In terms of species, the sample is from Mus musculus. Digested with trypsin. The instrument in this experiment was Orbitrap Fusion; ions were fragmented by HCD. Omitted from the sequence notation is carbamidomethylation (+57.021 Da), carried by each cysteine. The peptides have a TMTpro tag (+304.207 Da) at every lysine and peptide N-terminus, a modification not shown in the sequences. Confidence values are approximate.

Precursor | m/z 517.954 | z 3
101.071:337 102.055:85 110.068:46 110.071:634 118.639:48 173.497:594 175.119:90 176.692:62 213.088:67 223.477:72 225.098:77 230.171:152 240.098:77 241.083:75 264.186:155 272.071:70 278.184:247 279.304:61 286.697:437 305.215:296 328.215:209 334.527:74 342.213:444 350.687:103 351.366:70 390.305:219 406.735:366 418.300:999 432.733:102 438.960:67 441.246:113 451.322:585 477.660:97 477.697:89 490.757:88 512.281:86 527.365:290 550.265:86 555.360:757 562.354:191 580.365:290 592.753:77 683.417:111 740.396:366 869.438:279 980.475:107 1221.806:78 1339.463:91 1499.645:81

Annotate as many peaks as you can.
451.32 is y1 +K, 580.37 is y2 +E, 740.40 is y3 +C, 869.44 is y4 +E, 418.30 is b1 +L, 555.36 is b2 +H, 278.18 is b2²⁺, 683.42 is b3 +Q, 342.21 is b3²⁺, 406.74 is b4²⁺ +E, 562.35 is y2-H2O, 980.48 is y5-NH3, 390.31 is a1, 527.37 is a2, 512.28 is parent-NH3³⁺, 101.07 is Q immonium, 102.06 is E immonium, 110.07 is H immonium, 305.22 is cleaved tag

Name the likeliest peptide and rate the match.
LHQECEK
How sure: firm
Other candidates: none